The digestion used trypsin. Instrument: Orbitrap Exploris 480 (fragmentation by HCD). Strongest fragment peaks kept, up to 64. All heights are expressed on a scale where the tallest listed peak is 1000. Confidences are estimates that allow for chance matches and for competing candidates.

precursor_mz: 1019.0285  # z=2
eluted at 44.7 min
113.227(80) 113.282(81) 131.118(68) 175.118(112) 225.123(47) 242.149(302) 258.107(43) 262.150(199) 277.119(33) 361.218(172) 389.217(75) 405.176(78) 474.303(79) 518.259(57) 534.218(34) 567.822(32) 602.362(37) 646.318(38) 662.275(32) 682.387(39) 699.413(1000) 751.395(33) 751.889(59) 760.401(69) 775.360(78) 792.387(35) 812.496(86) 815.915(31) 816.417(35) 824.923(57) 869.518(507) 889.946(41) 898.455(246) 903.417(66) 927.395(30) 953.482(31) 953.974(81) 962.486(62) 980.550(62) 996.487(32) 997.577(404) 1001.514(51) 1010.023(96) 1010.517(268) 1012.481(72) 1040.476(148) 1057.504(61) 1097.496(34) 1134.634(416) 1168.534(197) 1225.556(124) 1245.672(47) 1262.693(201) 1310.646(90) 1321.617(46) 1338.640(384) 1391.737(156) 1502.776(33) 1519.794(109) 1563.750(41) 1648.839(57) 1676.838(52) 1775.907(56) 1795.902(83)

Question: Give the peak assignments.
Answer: y1 175.118, y2 262.150, y3 361.218, y4 474.303, y5 602.362, y6 699.413, y7 812.496, y8 869.518, y9 997.577, y10 1134.634, y10^2 567.822, y11 1262.693, y12 1391.737, y13 1519.794, y13^2 760.401, y14 1648.839, y14^2 824.923, y15 1795.902, y15^2 898.455, y16^2 962.486, b2 242.149, b3 389.217, b4 518.259, b5 646.318, b6 775.360, b7 903.417, b8 1040.476, b9 1168.534, b10 1225.556, b11 1338.640, b13 1563.750, b14 1676.838, b15 1775.907, y6-17 682.387, y9-17 980.550, y11-17 1245.672, y13-17 1502.776, y13-18^2 751.395, y13-17^2 751.889, y14-18^2 815.915, y15-17^2 889.946, y16-18^2 953.482, y16-17^2 953.974, b2-17 225.123, b11-17 1321.617, a8 1012.481, a11 1310.646, p-18^2 1010.023, p-17^2 1010.517, internal-EQ 258.107, internal-FE 277.119, internal-QFE 405.176, internal-FEQE 534.218, y14-18^2 isotope 816.417

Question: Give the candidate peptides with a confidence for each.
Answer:
1. IQFEQEQHQGLPQIVSR [99%]

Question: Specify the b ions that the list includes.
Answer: b2, b3, b4, b5, b6, b7, b8, b9, b10, b11, b13, b14 and b15.

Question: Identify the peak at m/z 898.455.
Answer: The ion y15^2 gives the peak at m/z 898.455; it corresponds to the last 15 residues (FEQEQHQGLPQIVSR), charge 2+.

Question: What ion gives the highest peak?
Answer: m/z 699.413: y6, the last 6 residues (PQIVSR), charge 1+.